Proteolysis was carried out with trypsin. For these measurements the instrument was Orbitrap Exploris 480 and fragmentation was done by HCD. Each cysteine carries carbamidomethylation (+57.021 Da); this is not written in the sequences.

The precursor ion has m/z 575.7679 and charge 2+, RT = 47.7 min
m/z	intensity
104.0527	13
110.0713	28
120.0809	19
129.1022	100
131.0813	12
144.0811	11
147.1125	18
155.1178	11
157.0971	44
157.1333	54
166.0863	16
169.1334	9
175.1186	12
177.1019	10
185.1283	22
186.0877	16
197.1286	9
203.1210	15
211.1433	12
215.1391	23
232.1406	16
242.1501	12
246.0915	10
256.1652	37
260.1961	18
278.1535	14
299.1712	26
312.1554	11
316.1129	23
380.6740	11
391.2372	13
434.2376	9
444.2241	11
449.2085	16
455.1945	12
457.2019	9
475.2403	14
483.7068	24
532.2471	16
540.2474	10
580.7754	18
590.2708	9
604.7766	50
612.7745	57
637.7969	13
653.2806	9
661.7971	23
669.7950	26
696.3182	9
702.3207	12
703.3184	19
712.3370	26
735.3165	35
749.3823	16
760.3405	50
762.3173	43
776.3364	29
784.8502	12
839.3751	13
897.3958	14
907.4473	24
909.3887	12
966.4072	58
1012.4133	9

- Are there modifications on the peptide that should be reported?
  No.

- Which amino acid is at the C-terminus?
  R (arginine).

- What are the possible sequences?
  {"ALGFGDDHYR": "99%"}

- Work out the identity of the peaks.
  966.4072 [y8], 157.1333 [a2], 762.3173 [y6], 110.0713 [Imm-H], 483.7068 [y8++], 185.1283 [b2], 120.0809 [Imm-F], 475.2403 [y3], 242.1501 [b3], 175.1186 [y1], 909.3887 [y7], 455.1945 [y7++], 540.2474 [y9++], 590.2708 [y4]
Probable co-eluting peptide: GVVM[Oxidation]NPVDHPMGGGEGR (3+), giving 157.0971 [b2], 232.1406 [y2], 256.1652 [b3], 532.2471 [y6], 760.3405 [y8], 897.3958 [y9]